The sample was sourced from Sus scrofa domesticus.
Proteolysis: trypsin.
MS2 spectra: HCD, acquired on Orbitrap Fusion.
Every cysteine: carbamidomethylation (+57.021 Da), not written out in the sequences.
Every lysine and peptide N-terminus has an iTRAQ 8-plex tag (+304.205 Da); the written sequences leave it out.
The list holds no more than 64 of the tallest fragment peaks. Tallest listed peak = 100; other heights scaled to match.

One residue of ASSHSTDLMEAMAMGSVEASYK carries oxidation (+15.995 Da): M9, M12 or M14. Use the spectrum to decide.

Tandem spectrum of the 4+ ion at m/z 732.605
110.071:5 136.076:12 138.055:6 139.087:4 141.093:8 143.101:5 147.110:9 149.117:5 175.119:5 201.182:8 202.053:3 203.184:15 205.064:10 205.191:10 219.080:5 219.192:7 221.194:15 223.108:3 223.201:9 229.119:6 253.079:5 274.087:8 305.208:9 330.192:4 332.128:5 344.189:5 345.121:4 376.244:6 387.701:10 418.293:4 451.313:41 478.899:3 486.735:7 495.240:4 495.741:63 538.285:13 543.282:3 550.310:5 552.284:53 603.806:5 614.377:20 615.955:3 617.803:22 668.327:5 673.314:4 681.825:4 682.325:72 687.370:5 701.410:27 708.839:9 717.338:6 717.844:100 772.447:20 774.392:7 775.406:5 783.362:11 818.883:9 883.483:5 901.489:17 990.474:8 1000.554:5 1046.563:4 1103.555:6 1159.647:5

The site turns out to be M14: ASSHSTDLMEAMAM(ox)GSVEASYK. What is seen for b12^2 at 783.362 and b13^2 at 818.883 fits M14 and does not fit M12. M14 accounts for b9^2 at 617.803, b10^2 at 682.325 and b11^2 at 717.844, which M9 cannot do.

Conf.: very high
Peak labels: 110.071 -> Imm-H | 136.076 -> Imm-Y | 205.064 -> int. M(ox)G | 219.080 -> int. AM(ox) | 229.119 -> int. DL | 332.128 -> int. MEA | 344.189 -> b4^2 | 376.244 -> b1 | 387.701 -> b5^2 | 451.313 -> y1 | 486.735 -> b7-H2O^2 | 495.741 -> b7^2 | 543.282 -> b8-H2O^2 | 550.310 -> b3 | 552.284 -> b8^2 | 614.377 -> y2 | 617.803 -> b9^2 | 673.314 -> b10-H2O^2 | 682.325 -> b10^2 | 687.370 -> b4 | 701.410 -> y3 | 708.839 -> b11-H2O^2 | 717.844 -> b11^2 | 772.447 -> y4 | 774.392 -> b5 | 783.362 -> b12^2 | 818.883 -> b13^2 | 883.483 -> y5-H2O | 901.489 -> y5 | 990.474 -> b7 | 1000.554 -> y6 | 1103.555 -> b8